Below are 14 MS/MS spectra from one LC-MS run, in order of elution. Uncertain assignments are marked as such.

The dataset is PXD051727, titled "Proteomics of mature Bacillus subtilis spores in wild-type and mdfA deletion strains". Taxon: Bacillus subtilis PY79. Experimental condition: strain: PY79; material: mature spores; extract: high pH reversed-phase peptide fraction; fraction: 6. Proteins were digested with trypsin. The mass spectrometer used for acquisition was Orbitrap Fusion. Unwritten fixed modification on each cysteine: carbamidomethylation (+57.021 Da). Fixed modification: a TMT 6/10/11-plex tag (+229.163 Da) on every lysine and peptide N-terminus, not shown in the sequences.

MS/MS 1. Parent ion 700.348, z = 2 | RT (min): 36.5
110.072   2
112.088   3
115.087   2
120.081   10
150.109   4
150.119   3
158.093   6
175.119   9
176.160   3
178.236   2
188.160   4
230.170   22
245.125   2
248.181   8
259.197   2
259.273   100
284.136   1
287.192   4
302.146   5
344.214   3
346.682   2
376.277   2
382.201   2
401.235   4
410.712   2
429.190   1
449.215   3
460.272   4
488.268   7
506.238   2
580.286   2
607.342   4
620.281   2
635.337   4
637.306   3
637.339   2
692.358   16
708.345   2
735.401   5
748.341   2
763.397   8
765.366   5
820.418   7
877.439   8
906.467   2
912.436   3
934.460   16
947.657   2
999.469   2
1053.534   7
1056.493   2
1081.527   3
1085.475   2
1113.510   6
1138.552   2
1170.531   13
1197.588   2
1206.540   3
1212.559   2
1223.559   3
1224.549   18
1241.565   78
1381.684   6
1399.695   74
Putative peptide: GGGSFGAGGGFGSR
Confidence in the match: secure
Chemical formula: C57[13C]4H91N18[15N]O19
Fragment ions: 112.088 [imm R-NH3], 120.081 [imm F], 158.093 [y1-NH3], 175.119 [y1], 230.170 [tag ion], 245.125 [y2-NH3], 259.197 [a1], 287.192 [b1], 302.146 [y3-NH3], 344.214 [b2], 401.235 [b3], 449.215 [y4-NH3], 460.272 [a4], 488.268 [b4], 506.238 [y5-NH3], 580.286 [y6], 607.342 [a5], 620.281 [y7-NH3], 635.337 [b5], 637.306 [y7], 692.358 [b6], 708.345 [y8], 735.401 [a7], 748.341 [y9-NH3], 763.397 [b7], 765.366 [y9], 820.418 [b8], 877.439 [b9], 906.467 [a10], 912.436 [y10], 934.460 [b10], 999.469 [y11], 1053.534 [a11], 1056.493 [y12], 1081.527 [b11], 1113.510 [y13], 1138.552 [b12], 1399.695 [precursor]

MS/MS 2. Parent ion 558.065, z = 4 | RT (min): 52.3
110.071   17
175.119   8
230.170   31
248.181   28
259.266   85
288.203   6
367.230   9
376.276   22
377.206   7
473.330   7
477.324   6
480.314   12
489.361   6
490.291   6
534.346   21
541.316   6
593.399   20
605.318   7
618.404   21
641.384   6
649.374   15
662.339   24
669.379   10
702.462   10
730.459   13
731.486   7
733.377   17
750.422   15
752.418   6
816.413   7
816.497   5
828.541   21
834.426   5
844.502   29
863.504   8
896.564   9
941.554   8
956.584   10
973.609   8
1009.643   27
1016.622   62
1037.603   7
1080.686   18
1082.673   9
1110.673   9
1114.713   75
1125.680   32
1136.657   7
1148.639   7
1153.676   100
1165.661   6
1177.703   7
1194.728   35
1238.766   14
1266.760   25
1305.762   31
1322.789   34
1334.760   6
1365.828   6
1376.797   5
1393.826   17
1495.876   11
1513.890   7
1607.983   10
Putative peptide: M[Oxidation]IDGATAQNALNHIKR as its M+2 isotope
Confidence in the match: secure
Chemical formula: C89[13C]8H165N27[15N]2O28S
Fragment ions: 110.071 [imm H], 175.119 [y1], 230.170 [tag ion], 377.206 [b1], 490.291 [b2], 541.316 [b3-CH4SO], 605.318 [b3], 662.339 [b4], 669.379 [b5-CH4SO], 733.377 [b5], 816.413 [b6-H2O], 834.426 [b6], 896.564 [y5], 1009.643 [y6], 1080.686 [y7], 1177.703 [y8-NH3], 1194.728 [y8], 1305.762 [y9-NH3], 1322.789 [y9], 1376.797 [y10-NH3], 1393.826 [y10]

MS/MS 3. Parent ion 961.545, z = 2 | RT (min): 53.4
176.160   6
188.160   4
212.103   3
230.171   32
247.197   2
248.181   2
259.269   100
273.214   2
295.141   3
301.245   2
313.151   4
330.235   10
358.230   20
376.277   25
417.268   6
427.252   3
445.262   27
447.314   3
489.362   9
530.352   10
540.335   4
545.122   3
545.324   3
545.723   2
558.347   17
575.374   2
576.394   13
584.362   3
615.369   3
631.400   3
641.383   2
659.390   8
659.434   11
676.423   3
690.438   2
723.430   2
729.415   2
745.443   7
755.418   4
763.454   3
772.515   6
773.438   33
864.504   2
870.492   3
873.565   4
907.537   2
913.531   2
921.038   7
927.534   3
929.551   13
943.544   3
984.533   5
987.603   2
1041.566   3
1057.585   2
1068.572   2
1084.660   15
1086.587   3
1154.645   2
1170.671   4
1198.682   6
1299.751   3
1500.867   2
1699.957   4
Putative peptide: QSITNPNTIM[Oxidation]SIK as its M+1 isotope
Confidence in the match: secure
Chemical formula: C77[13C]8H147N19[15N]2O26S
Fragment ions: 212.103 [int. NP], 230.171 [tag ion], 295.141 [int. TNP-H2O], 313.151 [int. TNP], 330.235 [a1], 358.230 [b1], 376.277 [y1], 417.268 [a2], 427.252 [b2-H2O], 445.262 [b2], 489.362 [y2], 530.352 [a3], 540.335 [b3-H2O], 558.347 [b3], 576.394 [y3], 631.400 [a4], 641.383 [b4-H2O], 659.390 [b4], 659.434 [y4-CH4SO], 723.430 [y4], 745.443 [a5], 772.515 [y5-CH4SO], 773.438 [b5], 870.492 [b6], 873.565 [y6-CH4SO], 984.533 [b7], 987.603 [y7-CH4SO], 1084.660 [y8-CH4SO], 1299.751 [y10-CH4SO]

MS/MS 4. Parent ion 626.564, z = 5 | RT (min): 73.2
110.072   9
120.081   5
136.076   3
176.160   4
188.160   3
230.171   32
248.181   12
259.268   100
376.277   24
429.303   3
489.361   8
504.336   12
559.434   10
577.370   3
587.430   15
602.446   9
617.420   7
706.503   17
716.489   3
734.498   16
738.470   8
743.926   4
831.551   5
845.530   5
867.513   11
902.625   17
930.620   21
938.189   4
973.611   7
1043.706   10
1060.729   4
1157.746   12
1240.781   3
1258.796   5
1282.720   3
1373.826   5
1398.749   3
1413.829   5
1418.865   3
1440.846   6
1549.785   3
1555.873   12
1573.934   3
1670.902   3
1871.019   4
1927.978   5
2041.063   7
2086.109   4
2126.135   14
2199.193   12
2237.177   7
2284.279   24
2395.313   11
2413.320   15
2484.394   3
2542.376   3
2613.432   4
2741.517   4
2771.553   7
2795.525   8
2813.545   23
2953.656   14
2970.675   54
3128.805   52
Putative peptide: KFPVLNTSIDDKTDEVIQK plus a sodium ion in place of a proton (+21.982 Da), site not determined
Confidence in the match: probable
Fragment ions: 120.081 [imm F], 230.171 [tag ion], 376.277 [y1], 504.336 [y2], 559.434 [a1], 587.430 [b1], 617.420 [y3], 706.503 [a2], 716.489 [y4], 734.498 [b2], 831.551 [b3], 845.530 [y5], 902.625 [a4], 930.620 [b4], 1043.706 [b5], 1157.746 [b6], 1240.781 [b7-H2O], 1258.796 [b7], 1440.846 [y8], 1555.873 [y9], 1573.934 [b10], 1670.902 [y10], 1871.019 [y12], 2086.109 [y14], 2199.193 [y15], 2284.279 [b14], 2395.313 [y17], 2413.320 [b15], 2542.376 [y18], 3128.805 [precursor]

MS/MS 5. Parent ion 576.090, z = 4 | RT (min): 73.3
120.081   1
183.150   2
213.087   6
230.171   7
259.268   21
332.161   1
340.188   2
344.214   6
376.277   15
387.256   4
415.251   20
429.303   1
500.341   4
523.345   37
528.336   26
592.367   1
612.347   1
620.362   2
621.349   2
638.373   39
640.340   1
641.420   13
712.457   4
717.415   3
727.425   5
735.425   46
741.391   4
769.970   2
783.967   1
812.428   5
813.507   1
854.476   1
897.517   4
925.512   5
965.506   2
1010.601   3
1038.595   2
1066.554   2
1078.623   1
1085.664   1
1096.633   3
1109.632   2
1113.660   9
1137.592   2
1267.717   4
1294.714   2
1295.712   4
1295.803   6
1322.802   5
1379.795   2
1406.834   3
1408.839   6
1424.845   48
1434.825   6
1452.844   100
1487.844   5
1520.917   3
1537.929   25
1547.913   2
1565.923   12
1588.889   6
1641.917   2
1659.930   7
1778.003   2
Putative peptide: NAIIATGSRPIELPN[Deamidated]FK as its M+1 isotope
Confidence in the match: probable
Chemical formula: C99[13C]8H176N24[15N]2O29
Fragment ions: 120.081 [imm F], 213.087 [int. PN[Deamidated]], 230.171 [tag ion], 340.188 [int. PIE], 344.214 [b1], 376.277 [y1], 387.256 [a2], 415.251 [b2], 500.341 [a3], 523.345 [y2], 528.336 [b3], 620.362 [y3-H2O], 621.349 [y3-NH3], 638.373 [y3], 641.420 [b4], 712.457 [b5], 717.415 [y4-H2O], 735.425 [y4], 813.507 [b6], 1085.664 [a9], 1096.633 [b9-NH3], 1113.660 [b9], 1424.845 [a12], 1434.825 [b12-H2O], 1452.844 [b12], 1487.844 [y11], 1537.929 [a13], 1547.913 [b13-H2O], 1565.923 [b13], 1588.889 [y12], 1641.917 [y13-H2O], 1659.930 [y13], 1778.003 [b15]

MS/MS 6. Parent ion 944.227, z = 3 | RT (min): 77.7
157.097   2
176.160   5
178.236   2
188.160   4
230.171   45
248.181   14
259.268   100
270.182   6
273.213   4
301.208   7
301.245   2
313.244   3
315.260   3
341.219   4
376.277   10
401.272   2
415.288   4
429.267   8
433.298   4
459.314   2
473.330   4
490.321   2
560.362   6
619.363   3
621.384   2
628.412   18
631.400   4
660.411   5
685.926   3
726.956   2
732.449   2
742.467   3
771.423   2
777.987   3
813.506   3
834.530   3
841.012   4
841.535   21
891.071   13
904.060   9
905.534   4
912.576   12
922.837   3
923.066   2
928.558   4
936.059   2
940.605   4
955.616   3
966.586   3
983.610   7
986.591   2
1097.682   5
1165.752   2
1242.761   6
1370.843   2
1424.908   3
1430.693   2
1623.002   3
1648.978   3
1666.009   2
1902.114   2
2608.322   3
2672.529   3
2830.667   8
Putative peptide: AQPGSTIKPILDYGPVIENK as its M+3 isotope
Confidence in the match: probable
Chemical formula: C121[13C]12H218N27[15N]3O36
Fragment ions: 230.171 [tag ion], 273.213 [a1], 301.208 [b1], 376.277 [y1], 401.272 [a2], 429.267 [b2], 490.321 [y2], 619.363 [y3], 621.384 [b8 2+], 732.449 [y4], 771.423 [b6], 813.506 [y5-H2O]

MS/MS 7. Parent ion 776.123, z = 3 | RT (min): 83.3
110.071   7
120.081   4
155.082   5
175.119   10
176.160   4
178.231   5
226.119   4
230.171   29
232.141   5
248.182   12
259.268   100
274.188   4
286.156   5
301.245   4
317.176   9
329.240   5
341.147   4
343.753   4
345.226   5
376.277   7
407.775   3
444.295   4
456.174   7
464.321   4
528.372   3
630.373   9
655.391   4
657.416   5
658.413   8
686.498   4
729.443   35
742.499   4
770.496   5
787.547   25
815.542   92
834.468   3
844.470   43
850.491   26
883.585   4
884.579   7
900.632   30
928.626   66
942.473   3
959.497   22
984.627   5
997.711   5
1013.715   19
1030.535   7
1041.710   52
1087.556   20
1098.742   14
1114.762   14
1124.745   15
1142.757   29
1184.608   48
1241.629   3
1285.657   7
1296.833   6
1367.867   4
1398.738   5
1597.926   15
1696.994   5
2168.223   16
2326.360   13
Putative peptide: VKEILTPGAN[Deamidated]DVWVIGR
Confidence in the match: secure
Chemical formula: C101[13C]8H178N24[15N]2O29
Fragment ions: 155.082 [int. PG], 175.119 [y1], 226.119 [int. PGA], 230.171 [tag ion], 232.141 [y2], 286.156 [int. VW], 301.245 [a1], 329.240 [b1], 341.147 [int. PGAN[Deamidated]], 343.753 [b2 2+], 345.226 [y3], 444.295 [y4], 456.174 [int. PGAN[Deamidated]D], 630.373 [y5], 686.498 [b2], 729.443 [y6], 787.547 [a3], 815.542 [b3], 844.470 [y7], 900.632 [a4], 928.626 [b4], 942.473 [y8-NH3], 959.497 [y8], 1013.715 [a5], 1030.535 [y9], 1041.710 [b5], 1087.556 [y10], 1114.762 [a6], 1124.745 [b6-H2O], 1142.757 [b6], 1184.608 [y11], 1285.657 [y12], 1296.833 [b8], 1367.867 [b9], 1398.738 [y13], 1597.926 [b11], 1696.994 [b12], 2326.360 [precursor]

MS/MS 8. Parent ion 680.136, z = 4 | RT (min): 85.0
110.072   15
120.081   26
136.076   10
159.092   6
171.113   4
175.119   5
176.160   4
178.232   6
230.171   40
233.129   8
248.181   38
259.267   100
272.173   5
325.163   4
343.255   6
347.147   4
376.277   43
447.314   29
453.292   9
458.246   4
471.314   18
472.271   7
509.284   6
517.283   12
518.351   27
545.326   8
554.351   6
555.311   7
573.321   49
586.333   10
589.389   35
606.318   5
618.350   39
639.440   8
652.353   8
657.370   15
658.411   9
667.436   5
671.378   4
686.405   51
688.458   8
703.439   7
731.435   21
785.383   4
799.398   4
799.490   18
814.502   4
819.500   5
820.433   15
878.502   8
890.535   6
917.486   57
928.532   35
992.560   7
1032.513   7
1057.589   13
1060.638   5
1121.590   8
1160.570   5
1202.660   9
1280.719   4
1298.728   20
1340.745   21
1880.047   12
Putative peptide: AGNTIIEPTSGNTGIGLAMVAAAK as its M+2 isotope
Confidence in the match: secure
Chemical formula: C112[13C]8H205N29[15N]2O37S
Fragment ions: 230.171 [tag ion], 376.277 [y1], 447.314 [y2], 472.271 [b3], 518.351 [y3], 545.326 [a4], 555.311 [b4-H2O], 573.321 [b4], 589.389 [y4], 658.411 [a5], 686.405 [b5], 688.458 [y5], 799.490 [b6], 819.500 [y6], 890.535 [y7], 928.532 [b7], 1060.638 [y9]

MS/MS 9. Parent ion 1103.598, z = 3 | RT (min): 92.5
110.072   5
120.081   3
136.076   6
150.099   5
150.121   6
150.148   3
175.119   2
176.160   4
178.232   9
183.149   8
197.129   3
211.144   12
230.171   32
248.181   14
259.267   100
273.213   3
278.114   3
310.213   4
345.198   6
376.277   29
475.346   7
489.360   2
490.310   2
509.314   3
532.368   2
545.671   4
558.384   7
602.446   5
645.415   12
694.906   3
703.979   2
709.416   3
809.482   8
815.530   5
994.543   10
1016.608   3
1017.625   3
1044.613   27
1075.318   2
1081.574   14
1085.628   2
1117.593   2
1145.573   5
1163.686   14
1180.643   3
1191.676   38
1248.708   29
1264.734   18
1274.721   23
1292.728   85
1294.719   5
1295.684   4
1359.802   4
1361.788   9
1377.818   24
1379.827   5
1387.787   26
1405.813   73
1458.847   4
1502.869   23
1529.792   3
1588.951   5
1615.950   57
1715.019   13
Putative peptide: DVKNEFTLPLVAYN[Deamidated]VSGEYSM[Oxidation]VK as its M+1 isotope
Confidence in the match: favoured
Runners-up: DVKNEFTLPLVAYNVSGEYSM[Oxidation]VK as its M+2 isotope [outside chance]
Deamidation and a 13C precursor both add about 1 Da.
Fragment ions for the leading candidate: 120.081 [imm F], 136.076 [imm Y], 183.149 [int. LP-CO], 211.144 [int. LP], 230.171 [tag ion], 310.213 [int. PLV], 345.198 [b1], 376.277 [y1], 475.346 [y2], 558.384 [y3-CH4SO], 645.415 [y4-CH4SO], 709.416 [y4], 994.543 [y7-CH4SO], 1044.613 [b5], 1081.574 [y8-CH4SO], 1145.573 [y8], 1163.686 [a6], 1180.643 [y9-CH4SO], 1191.676 [b6], 1264.734 [a7], 1274.721 [b7-H2O], 1292.728 [b7], 1377.818 [a8], 1405.813 [b8], 1502.869 [b9], 1615.950 [b10], 1715.019 [b11]

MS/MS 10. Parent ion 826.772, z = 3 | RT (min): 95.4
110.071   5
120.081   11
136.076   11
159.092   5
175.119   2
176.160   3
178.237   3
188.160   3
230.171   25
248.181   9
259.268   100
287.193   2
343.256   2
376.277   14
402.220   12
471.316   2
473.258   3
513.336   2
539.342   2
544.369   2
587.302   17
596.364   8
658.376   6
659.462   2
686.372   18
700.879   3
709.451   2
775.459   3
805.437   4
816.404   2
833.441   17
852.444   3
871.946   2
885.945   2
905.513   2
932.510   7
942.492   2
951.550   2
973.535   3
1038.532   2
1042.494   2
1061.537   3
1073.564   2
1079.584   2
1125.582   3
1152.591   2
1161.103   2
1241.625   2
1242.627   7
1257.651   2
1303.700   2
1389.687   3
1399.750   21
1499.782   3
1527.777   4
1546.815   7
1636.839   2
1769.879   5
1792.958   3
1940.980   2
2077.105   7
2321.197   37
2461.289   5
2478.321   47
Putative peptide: GDANVFVFPSLEAGNIGYK, carrying a sodium ion in place of a proton (+21.982 Da) at an undetermined site
Confidence in the match: probable
Fragment ions: 120.081 [imm F], 136.076 [imm Y], 230.171 [tag ion], 287.193 [b1], 376.277 [y1], 402.220 [b2], 473.258 [b3], 539.342 [y2], 587.302 [b4], 596.364 [y3], 658.376 [a5], 686.372 [b5], 709.451 [y4], 833.441 [b6], 932.510 [b7], 951.550 [y7], 1079.584 [b8], 1399.750 [y11], 1499.782 [a12], 1527.777 [b12], 1546.815 [y12], 1769.879 [b15], 1792.958 [y14], 2077.105 [y17], 2478.321 [precursor]

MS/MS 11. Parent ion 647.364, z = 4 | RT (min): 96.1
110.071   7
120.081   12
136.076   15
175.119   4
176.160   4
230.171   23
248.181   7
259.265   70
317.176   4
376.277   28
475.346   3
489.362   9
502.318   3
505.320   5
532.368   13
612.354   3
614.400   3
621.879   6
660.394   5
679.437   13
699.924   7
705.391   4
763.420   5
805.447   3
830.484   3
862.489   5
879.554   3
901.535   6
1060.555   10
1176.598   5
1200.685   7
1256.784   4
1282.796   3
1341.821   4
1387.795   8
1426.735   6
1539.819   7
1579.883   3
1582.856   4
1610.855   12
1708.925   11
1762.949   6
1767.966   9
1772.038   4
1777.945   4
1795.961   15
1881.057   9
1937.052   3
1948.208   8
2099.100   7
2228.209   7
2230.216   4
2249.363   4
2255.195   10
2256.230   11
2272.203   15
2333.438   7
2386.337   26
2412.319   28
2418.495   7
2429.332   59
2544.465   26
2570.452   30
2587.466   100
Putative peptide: no reliable match

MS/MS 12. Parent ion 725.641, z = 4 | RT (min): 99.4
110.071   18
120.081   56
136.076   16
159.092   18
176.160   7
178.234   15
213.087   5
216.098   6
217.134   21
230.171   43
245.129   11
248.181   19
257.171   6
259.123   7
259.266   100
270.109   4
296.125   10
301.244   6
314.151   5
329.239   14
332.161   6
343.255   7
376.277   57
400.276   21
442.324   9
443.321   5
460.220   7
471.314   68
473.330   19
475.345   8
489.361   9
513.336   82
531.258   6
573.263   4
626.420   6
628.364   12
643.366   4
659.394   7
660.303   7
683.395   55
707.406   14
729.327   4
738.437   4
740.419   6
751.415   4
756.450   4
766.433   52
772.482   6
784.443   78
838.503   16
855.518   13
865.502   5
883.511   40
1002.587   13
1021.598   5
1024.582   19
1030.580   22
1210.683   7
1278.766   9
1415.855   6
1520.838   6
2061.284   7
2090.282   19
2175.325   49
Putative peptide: VAAPDTVFPFSQAESVWLPN[Deamidated]HK
Confidence in the match: secure
Chemical formula: C130[13C]8H205N29[15N]2O37
Fragment ions: 110.071 [imm H], 120.081 [imm F], 159.092 [imm W], 213.087 [int. PD], 216.098 [int. SQ], 217.134 [int. FP-CO], 230.171 [tag ion], 245.129 [int. FP], 257.171 [y2 2+], 301.244 [a1], 314.151 [int. PFS-H2O], 329.239 [b1], 332.161 [int. PFS], 376.277 [y1], 400.276 [b2], 443.321 [a3], 460.220 [int. PFSQ], 471.314 [b3], 513.336 [y2], 531.258 [int. PFSQA], 628.364 [y3], 660.303 [int. PFSQAE], 683.395 [b5], 707.406 [y4-H2O], 756.450 [a6], 766.433 [b6-H2O], 784.443 [b6], 838.503 [y5], 855.518 [a7], 865.502 [b7-H2O], 883.511 [b7], 1002.587 [a8], 1024.582 [y6], 1030.580 [b8], 1210.683 [y8]

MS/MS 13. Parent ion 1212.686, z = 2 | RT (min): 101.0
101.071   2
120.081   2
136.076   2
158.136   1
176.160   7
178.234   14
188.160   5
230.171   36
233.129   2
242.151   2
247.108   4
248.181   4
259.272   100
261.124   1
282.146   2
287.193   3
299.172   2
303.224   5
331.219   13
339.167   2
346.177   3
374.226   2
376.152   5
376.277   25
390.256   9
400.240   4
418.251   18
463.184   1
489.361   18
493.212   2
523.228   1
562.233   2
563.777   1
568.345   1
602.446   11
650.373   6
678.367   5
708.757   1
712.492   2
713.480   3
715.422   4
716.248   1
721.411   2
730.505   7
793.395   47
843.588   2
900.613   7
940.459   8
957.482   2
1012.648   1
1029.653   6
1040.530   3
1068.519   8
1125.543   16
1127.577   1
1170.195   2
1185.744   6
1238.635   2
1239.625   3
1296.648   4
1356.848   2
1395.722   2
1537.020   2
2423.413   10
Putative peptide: TSPYDFQGLGVEGLQILK as its M+1 isotope
Confidence in the match: secure
Chemical formula: C106[13C]8H181N23[15N]2O32
Fragment ions: 101.071 [imm Q], 120.081 [imm F], 136.076 [imm Y], 230.171 [tag ion], 233.129 [int. PY-CO], 242.151 [int. LQ], 261.124 [int. PY], 299.172 [int. QGL], 303.224 [a1], 331.219 [b1], 376.152 [int. PYD], 376.277 [y1], 390.256 [a2], 400.240 [b2-H2O], 418.251 [b2], 463.184 [int. SPYD], 489.361 [y2], 602.446 [y3], 650.373 [a4], 678.367 [b4], 712.492 [y4-H2O], 713.480 [y4-NH3], 730.505 [y4], 793.395 [b5], 843.588 [y5], 900.613 [y6], 940.459 [b6], 1029.653 [y7], 1040.530 [a7], 1068.519 [b7], 1125.543 [b8], 1185.744 [y9], 1238.635 [b9]

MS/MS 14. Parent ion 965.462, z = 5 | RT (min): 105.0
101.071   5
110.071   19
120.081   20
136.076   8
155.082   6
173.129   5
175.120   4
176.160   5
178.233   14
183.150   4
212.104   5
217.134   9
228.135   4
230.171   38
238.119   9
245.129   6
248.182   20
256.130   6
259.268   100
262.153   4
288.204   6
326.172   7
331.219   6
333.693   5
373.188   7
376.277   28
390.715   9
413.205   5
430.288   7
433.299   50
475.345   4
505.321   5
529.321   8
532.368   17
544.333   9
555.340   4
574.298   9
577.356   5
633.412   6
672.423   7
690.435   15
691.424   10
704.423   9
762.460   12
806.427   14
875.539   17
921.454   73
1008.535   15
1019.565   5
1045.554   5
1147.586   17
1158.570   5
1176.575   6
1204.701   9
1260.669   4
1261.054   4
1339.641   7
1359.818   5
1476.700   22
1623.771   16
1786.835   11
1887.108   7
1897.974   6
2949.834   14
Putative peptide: TVNFDDPGTYHFYFGNQN[Deamidated]GDPGTIM[Oxidation]TFFPFQGSGQGTVGK as its M+2 isotope
Confidence in the match: uncertain
Runners-up: TVNFDDPGTYHFYFGNQNGDPGTIM[Oxidation]TFFPFQGSGQGTVGK as its M+3 isotope [outside chance]; TVNFDDPGTYHFYFGN[Deamidated]QNGDPGTIM[Oxidation]TFFPFQGSGQGTVGK as its M+2 isotope [outside chance]; TVNFDDPGTYHFYFGNQNGDP[Oxidation]GTIMTFFPFQGSGQGTVGK as its M+3 isotope [outside chance]
Fragment ions for the leading candidate: 101.071 [imm Q], 110.071 [imm H], 120.081 [imm F], 136.076 [imm Y], 155.082 [int. PG], 217.134 [int. FP-CO], 230.171 [tag ion], 238.119 [int. PGT-H2O], 245.129 [int. FP], 256.130 [int. PGT], 331.219 [b1], 373.188 [int. PFQ], 376.277 [y1], 430.288 [b2], 433.299 [y2], 532.368 [y3], 544.333 [b3], 633.412 [y4], 672.423 [y5-H2O], 690.435 [y5], 806.427 [b5], 921.454 [b6], 1019.565 [y9], 1158.570 [b9-H2O], 1176.575 [b9], 1339.641 [b10], 1476.700 [b11], 1623.771 [b12], 1786.835 [b13]